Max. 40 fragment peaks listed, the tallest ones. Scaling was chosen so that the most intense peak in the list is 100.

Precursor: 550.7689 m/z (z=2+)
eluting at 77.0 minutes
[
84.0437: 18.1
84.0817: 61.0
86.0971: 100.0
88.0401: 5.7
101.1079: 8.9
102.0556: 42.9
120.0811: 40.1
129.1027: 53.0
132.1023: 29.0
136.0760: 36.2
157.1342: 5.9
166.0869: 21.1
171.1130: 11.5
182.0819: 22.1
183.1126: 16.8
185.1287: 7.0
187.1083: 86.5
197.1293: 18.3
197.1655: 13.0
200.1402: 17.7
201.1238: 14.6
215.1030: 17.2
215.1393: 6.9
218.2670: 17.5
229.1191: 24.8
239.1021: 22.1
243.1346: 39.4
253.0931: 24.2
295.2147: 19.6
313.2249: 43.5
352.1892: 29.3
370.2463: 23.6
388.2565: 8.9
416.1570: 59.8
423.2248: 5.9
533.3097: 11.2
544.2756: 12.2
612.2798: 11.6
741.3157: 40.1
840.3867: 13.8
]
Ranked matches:
1. DHYPVEVEL, 0.99
Modified residues: none; Molecular formula: C50H73N11O17; Mass error: +4.2 ppm; Backbone bonds with an ion: 6 of 8; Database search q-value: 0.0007; Order taken from the database: D1-H2, P4-V5
Peaks accounted for:
immonium E-H2O	84.0437
immonium L/I	86.0971
a1	88.0401
immonium E	102.0556
y1	132.1023
immonium Y	136.0760
y2-H2O	243.1346
b2	253.0931
b3	416.1570
b5	612.2798
b6	741.3157
b7	840.3867

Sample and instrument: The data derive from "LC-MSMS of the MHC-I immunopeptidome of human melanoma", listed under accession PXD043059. The sample analysed here came from Homo sapiens. Recorded for this sample: extract: MHC class I immunoprecipitated peptides. The analysis was done without digesting the sample with a protease. The instrument used was orbitrap.